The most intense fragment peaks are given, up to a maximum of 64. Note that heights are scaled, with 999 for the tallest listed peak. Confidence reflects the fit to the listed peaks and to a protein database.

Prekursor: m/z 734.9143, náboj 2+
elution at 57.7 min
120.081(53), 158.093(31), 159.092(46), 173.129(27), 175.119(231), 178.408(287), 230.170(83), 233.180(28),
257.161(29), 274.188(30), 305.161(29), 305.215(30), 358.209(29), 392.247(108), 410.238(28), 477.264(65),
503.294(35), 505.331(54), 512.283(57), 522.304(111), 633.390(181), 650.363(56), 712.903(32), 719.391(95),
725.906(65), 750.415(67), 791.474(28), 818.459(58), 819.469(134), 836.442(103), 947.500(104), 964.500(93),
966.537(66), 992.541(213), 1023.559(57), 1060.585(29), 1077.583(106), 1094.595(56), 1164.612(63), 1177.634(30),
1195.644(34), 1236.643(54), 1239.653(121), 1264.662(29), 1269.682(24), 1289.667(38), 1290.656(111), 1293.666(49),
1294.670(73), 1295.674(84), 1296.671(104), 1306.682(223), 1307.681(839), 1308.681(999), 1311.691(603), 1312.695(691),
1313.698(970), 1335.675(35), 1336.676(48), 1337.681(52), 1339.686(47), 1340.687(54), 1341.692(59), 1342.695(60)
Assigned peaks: 120.081: imm F, 158.093: y1-NH3, 159.092: imm W, 175.119: y1, 257.161: y2-NH3, 274.188: y2, 305.215: cleaved tag, 358.209: y3-NH3, 392.247: b1, 503.294: y5, 505.331: b2, 633.390: b3, 650.363: y6, 725.906: p-H2O^2, 791.474: a4, 819.469: b4, 836.442: y7, 964.500: y8, 966.537: b5, 1023.559: b6, 1077.583: y9, 1094.595: b7, 1177.634: b8-H2O, 1195.644: b8
Peptide: [TMTpro]-SLQWFGATVR
Match confidence: firm
Elemental formula: C62[13C]7H106N16[15N]2O17 | Theoretical neutral mass: 1467.8159 Da | Precursor error: -1.3 ppm | Intensity explained: 20% | Bond coverage: 9 of 9 | Precursor neutral mass: 1467.814 Da | Order not shown by the fragments: none
Probable co-eluting peptide: [TMTpro]-GDLEVELSFR/2 at m/z 734.90, with 477.264: b2, 522.304: y4, 719.391: b4, 750.415: y6, 818.459: b5, 947.500: b6, 992.541: y8, 1060.585: b7

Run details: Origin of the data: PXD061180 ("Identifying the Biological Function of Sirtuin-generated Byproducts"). Organism of origin: Homo sapiens. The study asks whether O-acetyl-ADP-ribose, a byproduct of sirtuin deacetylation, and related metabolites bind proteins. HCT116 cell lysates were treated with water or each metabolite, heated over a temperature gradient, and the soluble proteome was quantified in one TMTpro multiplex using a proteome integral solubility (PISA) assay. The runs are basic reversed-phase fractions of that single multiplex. Sample details: strain: HCT116; material: cell lysate; extract: soluble fraction after 48-58 °C heat gradient; multiplexed treatments: water control, O-acetyl-ADP-ribose, ADP-ribose, nicotinamide, NAD, AMP (1 mM each). The digesting enzyme was trypsin. The measurements used Orbitrap Fusion Lumos as the mass spectrometer and HCD for fragmentation.